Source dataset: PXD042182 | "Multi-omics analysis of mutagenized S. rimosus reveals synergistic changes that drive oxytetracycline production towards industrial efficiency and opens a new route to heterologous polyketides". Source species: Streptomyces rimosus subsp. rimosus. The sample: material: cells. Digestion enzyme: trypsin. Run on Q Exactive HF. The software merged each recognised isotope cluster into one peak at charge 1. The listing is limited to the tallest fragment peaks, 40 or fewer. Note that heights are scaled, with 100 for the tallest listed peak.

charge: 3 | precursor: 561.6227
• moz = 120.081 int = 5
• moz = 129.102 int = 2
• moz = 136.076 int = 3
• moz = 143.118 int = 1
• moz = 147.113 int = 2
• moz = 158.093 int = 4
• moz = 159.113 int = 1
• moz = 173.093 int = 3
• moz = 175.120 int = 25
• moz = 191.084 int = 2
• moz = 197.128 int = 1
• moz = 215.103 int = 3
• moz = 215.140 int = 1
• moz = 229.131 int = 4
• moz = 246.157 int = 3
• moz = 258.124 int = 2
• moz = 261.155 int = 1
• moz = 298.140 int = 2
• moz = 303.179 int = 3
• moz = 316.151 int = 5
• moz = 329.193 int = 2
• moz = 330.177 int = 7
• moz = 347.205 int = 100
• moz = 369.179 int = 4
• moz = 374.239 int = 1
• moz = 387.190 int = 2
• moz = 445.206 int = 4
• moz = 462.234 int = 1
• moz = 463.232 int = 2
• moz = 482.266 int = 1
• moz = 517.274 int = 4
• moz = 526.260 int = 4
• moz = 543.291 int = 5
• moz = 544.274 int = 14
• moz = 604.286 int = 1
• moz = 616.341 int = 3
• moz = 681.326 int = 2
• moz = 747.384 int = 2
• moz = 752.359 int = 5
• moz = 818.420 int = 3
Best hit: EAHETLAIAMNQLGGK - 90%
Modified residues: none
Monoisotopic mass: 1681.8458 Da
Share of listed intensity explained: 10%
Cleavages seen: 8 of 15
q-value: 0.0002
Source protein: Glutamate synthase (NADPH) large chain (gltB1, A0ABY3ZAX9)
Residues: 914-929
Stretches of unproven order: E1-L6, N11-Q12
Peaks accounted for: 129.10 [y1-H2O], 147.11 [y1], 173.09 [a2], 261.16 [y3], 374.24 [y4], 616.34 [y6], 681.33 [b6], 747.38 [y7], 752.36 [b7], 818.42 [y8]